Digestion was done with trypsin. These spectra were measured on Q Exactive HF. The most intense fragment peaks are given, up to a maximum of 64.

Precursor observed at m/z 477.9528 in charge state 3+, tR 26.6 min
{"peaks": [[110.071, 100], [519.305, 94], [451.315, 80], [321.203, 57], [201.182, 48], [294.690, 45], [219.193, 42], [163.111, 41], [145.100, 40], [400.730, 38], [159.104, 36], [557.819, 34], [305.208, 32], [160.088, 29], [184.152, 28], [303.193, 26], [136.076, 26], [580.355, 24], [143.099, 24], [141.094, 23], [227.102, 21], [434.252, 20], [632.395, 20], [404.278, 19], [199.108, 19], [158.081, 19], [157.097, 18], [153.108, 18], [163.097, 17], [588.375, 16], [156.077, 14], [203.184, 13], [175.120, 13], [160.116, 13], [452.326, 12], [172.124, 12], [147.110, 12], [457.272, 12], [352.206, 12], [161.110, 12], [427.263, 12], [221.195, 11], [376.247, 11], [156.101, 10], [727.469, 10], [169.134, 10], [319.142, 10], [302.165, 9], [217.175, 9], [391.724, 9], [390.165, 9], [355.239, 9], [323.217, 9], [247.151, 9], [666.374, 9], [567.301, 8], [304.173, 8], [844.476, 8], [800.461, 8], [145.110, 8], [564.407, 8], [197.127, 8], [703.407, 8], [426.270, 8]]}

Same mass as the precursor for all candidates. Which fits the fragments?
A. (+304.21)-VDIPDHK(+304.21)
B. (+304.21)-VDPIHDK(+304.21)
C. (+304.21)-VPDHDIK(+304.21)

Select A ((+304.21)-VDIPDHK(+304.21)). The b and y ion matches total 12 for A, 6 for B and 3 for C.

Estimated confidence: secure, 99%
Ion assignments: 451.315 -> y1, 588.375 -> y2, 294.690 -> y2^2, 703.407 -> y3, 352.206 -> y3^2, 800.461 -> y4, 400.730 -> y4^2, 457.272 -> y5^2, 404.278 -> b1, 519.305 -> b2, 632.395 -> b3, 844.476 -> b5, 391.724 -> y4-H2O^2, 110.071 -> imm. H